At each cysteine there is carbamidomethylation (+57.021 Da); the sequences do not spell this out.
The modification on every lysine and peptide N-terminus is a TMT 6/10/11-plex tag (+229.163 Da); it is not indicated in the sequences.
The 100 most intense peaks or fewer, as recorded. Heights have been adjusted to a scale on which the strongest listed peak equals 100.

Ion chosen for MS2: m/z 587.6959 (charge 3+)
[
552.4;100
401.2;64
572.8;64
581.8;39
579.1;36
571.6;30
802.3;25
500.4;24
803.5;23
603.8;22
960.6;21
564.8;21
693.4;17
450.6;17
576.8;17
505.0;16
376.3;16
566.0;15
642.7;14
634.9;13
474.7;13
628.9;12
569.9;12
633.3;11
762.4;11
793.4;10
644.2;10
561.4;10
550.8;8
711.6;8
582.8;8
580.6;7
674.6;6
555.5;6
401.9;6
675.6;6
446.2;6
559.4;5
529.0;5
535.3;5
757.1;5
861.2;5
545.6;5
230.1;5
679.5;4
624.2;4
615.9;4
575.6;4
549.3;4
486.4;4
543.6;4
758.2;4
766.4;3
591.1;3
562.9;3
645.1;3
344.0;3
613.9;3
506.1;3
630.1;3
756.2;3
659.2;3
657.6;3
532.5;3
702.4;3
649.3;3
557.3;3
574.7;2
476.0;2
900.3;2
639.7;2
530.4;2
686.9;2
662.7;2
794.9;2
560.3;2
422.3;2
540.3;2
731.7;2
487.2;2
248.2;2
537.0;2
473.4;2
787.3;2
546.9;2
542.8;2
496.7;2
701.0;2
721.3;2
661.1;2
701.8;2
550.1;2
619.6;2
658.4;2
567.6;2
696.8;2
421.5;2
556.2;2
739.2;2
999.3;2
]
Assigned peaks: 376.3 y(1), 633.3 y(3), 762.4 y(4), 960.6 y(6), 401.2 b(3)++, 450.6 b(4)++, 500.4 b(5)++, 564.8 b(6)++, 628.9 b(7)++, 693.4 b(8)++, 579.1 y(8)-H2O++, 559.4 a(1), 581.8 precursor-H2O+++
Candidate sequences:
* KVN[Deamidated]VVEQEK, probability 98%
Calculated mass: 1760.0652 Da
Error: +0.4 ppm
Measured neutral mass: 1760.066 Da
Residues whose order the peaks leave open: K1-N3

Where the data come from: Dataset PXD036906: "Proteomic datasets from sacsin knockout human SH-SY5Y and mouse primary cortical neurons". The biological material was derived from Mus musculus. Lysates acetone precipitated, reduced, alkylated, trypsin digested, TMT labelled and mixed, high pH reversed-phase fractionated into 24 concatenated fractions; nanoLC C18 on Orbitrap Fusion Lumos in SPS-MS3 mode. Proteolytic enzyme: trypsin. Fragmentation used: CID. Expect fragment mass errors of up to 0.5 m/z.